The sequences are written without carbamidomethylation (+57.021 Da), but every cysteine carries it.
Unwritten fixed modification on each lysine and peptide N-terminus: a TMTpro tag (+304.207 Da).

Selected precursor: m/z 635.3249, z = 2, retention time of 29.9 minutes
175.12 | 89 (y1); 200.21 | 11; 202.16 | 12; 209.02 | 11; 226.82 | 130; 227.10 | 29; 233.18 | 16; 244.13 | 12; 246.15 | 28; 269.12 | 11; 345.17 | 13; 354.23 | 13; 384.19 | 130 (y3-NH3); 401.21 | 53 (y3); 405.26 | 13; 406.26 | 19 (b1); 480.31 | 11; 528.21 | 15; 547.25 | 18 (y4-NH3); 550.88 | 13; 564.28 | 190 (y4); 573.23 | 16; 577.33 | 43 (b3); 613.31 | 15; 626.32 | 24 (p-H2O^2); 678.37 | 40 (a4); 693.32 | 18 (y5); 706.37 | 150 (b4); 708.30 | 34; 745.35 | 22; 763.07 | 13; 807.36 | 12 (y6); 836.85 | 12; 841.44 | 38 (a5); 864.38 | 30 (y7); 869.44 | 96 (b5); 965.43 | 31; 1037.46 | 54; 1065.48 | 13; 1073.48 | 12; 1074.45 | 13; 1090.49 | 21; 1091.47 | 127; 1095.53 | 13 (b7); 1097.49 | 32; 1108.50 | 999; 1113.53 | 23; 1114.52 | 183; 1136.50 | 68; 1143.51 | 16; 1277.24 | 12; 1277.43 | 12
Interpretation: TGNEYPER (prob. 0.99)
PTMs: only the fixed ones
Chemical formula: C48[13C]7H85N13[15N]2O19
Bond coverage: 6 of 7
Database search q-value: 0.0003
From protein: Recombination protein RecR (recR, Q6MH30)
Neutral mass: 1268.635 Da

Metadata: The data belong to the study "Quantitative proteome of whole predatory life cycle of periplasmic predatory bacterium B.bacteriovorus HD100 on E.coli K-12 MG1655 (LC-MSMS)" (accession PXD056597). The analysed material came from Bdellovibrio bacteriovorus HD100. Cleavage enzyme: trypsin. Data were collected on Orbitrap Fusion Lumos.